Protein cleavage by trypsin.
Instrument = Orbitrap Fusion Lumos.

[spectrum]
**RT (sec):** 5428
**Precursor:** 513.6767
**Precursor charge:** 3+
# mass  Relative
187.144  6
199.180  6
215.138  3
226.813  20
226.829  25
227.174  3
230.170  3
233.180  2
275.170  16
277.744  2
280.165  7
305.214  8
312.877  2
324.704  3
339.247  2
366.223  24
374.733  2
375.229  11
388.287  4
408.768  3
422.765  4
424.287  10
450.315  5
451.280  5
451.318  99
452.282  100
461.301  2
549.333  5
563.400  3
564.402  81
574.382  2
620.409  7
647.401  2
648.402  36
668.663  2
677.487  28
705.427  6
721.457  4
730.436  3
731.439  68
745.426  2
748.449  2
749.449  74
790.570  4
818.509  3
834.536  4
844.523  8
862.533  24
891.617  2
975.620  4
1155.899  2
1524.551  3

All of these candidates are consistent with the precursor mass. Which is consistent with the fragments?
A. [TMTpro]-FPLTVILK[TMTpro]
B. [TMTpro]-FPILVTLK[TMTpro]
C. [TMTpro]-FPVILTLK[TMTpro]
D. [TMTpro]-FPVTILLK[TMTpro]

Answer: D, [TMTpro]-FPVTILLK[TMTpro].

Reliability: 99%
Marked peaks:
ion	m/z
b1	452.282
y1	451.318
y2	564.402
b4	749.449
b4-H2O	731.439
b3	648.402
y3	677.487
b5	862.533
a1	424.287
whole tag	305.214
b5-H2O	844.523
a3	620.409
internal-TI-CO	187.144
internal-IL-CO	199.180
b2	549.333
y4	790.570
b6	975.620
a4	721.457
a5	834.536
internal-IL	227.174
internal-TI	215.138
y5	891.617
y3^2+	339.247